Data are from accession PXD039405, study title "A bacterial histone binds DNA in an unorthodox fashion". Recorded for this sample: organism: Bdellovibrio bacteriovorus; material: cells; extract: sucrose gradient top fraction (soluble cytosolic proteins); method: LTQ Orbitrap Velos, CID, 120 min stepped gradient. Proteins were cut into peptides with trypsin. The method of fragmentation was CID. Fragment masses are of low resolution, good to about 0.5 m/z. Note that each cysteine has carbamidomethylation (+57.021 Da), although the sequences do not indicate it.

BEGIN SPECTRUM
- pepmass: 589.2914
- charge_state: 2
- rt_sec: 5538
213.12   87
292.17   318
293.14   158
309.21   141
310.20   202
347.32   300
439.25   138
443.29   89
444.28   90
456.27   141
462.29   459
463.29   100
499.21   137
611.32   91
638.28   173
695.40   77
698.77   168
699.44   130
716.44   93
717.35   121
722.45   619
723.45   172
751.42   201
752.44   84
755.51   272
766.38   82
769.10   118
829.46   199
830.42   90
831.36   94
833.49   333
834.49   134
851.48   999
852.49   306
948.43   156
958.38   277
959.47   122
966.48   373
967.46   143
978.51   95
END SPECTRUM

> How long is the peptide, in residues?
Residue count: 10.

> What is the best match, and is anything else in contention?
NPDEFLDTVK
P(correct): 99%

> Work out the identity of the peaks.
347.32 [y3]; 462.29 [y4]; 722.45 [y6]; 851.48 [y7]; 966.48 [y8]; 456.27 [b4]; 716.44 [b6]; 831.36 [b7]; 444.28 [y4-H2O]; 309.21 [b3-H2O]; 310.20 [b3-NH3]; 439.25 [b4-NH3]; 463.29 [y4 13C]; 723.45 [y6 13C]; 852.49 [y7 13C]; 967.46 [y8 13C]

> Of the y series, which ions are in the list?
y3, y4, y6, y7 and y8.